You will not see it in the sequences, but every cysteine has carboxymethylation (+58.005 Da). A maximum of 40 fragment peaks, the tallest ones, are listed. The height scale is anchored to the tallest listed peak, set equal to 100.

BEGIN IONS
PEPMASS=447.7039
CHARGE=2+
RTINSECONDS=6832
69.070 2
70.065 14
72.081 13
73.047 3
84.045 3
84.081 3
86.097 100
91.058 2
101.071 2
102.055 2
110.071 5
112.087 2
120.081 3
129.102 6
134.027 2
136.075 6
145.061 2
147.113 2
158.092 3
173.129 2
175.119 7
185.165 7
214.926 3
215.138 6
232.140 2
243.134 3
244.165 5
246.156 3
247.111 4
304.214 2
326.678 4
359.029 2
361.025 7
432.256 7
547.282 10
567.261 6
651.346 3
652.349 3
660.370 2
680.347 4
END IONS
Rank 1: SVCDSLGR (95%)
PTMs: only the fixed ones | Calculated monoisotopic mass: 893.3913 Da | Mass error: +2.2 ppm | Share of listed intensity explained: 53% | Cleavages seen: 4 of 7 | Protein: Acrosin-binding protein (ACRBP, F7ISW5) | Residues: 325-332
Matched peaks: [(72.081, "imm(V)"), (86.097, "imm(L/I)"), (112.087, "imm(R-NH3)"), (158.092, "y1-NH3"), (175.119, "y1"), (232.140, "y2"), (432.256, "y4"), (547.282, "y5")]

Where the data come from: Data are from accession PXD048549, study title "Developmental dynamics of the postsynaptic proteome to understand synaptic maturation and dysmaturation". Species listed for the study: Callithrix jacchus and Mus musculus. Digestion protease: trypsin. For these measurements the instrument was Q Exactive HF-X and fragmentation was done by HCD.